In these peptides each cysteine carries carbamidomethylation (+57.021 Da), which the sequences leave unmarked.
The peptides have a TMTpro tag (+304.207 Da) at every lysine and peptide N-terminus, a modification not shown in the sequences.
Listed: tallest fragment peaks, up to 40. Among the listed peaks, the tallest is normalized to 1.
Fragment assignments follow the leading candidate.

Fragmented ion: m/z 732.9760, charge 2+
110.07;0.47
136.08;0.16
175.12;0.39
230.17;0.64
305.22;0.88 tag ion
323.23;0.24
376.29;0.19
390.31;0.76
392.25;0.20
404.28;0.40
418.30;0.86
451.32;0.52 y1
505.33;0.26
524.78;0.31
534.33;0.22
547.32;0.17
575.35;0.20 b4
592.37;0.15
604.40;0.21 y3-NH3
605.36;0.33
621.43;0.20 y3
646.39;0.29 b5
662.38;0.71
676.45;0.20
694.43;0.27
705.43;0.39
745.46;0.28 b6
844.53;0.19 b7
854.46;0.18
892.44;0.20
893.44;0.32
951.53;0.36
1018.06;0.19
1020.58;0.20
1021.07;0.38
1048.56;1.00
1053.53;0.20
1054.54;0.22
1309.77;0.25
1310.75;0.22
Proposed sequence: AGAAAVVLGK
Match probability: 90%
Modified residues: only the fixed ones
Precursor mass error: +3.7 ppm
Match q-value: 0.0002
From protein: Kelch domain-containing protein 8B (Klhdc8b, Q9D2D9)
Protein positions: 70-79
Measured neutral mass: 1463.937 Da

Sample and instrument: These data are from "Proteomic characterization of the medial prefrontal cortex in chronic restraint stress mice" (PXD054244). This one is from Mus musculus. The protease used was trypsin. Recorded on Orbitrap Fusion Lumos.